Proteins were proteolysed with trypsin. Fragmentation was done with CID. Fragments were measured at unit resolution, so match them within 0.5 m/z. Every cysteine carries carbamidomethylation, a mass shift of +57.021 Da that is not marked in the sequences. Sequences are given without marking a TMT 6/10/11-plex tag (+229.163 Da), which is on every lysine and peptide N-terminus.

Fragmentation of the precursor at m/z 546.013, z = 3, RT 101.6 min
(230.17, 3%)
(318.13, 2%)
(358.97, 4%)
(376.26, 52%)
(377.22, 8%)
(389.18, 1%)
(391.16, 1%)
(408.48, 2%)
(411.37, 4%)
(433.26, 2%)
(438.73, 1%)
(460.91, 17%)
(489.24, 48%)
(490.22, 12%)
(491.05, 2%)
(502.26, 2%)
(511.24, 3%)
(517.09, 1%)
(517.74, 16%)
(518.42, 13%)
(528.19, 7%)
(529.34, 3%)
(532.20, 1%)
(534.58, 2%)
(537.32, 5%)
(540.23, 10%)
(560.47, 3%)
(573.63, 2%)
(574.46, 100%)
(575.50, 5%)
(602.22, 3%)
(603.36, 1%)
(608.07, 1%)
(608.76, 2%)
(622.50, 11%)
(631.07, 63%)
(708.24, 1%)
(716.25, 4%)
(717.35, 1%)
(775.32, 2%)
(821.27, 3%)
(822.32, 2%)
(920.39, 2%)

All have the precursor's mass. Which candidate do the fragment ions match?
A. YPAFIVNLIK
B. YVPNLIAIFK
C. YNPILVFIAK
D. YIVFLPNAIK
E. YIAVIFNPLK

Answer: A
Count of matched b and y ions: 11 for A, 2 for B, 5 for C, 4 for D and 3 for E.

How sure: 0.99
What each peak is: 376.26 y1; 377.22 y1+i; 408.48 y5^2; 411.37 b5^2; 460.91 b6^2; 489.24 y2; 517.74 b7^2; 540.23 p-H2O^3; 573.63 y8^2; 574.46 b8^2; 602.22 y3; 603.36 y3+i; 622.50 y9^2; 631.07 b9^2; 716.25 y4; 717.35 y4+i; 821.27 b5; 822.32 b5+i; 920.39 b6